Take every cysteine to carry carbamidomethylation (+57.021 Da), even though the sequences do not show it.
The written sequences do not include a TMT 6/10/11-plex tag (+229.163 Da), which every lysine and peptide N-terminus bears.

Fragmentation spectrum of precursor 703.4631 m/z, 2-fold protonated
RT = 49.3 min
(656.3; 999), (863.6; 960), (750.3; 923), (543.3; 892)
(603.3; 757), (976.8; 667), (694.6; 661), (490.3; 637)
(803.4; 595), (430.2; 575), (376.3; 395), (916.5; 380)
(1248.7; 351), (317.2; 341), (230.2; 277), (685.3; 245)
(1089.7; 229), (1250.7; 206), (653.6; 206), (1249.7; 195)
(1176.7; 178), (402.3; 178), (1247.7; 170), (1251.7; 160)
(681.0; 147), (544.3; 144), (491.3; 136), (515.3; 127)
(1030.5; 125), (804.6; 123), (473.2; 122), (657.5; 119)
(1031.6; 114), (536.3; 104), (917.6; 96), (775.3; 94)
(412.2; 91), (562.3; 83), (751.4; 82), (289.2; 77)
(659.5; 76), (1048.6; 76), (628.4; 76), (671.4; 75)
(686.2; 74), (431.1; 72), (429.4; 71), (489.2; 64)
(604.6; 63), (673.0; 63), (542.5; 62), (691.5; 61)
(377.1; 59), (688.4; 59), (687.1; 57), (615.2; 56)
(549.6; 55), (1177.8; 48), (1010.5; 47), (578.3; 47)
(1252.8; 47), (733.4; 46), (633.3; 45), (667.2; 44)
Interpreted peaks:
  376.3 y1
  490.3 y2
  603.3 y3
  750.3 y4
  863.6 y5
  1089.7 y7
  317.2 b1
  430.2 b2
  543.3 b3
  656.3 b4
  803.4 b5
  916.5 b6
  1030.5 b7
  473.2 y2-17
  733.4 y4-17
  412.2 b2-18
  289.2 a1
  402.3 a2
  515.3 a3
  628.4 a4
  694.6 parent-18(2+)
  377.1 y1 M+1
  431.1 b2 M+1
  491.3 y2 M+1
  544.3 b3 M+1
  657.5 b4 M+1
  751.4 y4 M+1
  804.6 b5 M+1
  917.6 b6 M+1
First choice: SIILFLNK (prob. 85%); else SLILFLNK (prob. 10%)
Mass alone cannot separate the I and L versions.
Monoisotopic mass: 1404.9110 Da
Mass error: +0.4 ppm
Cleavages seen: 7 of 7
Observed mass: 1404.912 Da
Specificity: one end was not made by the enzyme
Order not fixed by the main ion series: none

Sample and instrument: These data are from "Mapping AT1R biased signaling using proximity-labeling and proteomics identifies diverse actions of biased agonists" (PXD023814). Organism of origin: Homo sapiens. Experimental condition: material: cells (streptavidin-enriched proximity-labeled proteins); genotype: doxycycline-inducible AT1R-APEX overexpression; extract: biotin-streptavidin enrichment; method: TMT multiplexed labeling, Orbitrap. Proteolysis: trypsin. These are CID spectra. Expect fragment mass errors of up to 0.5 m/z.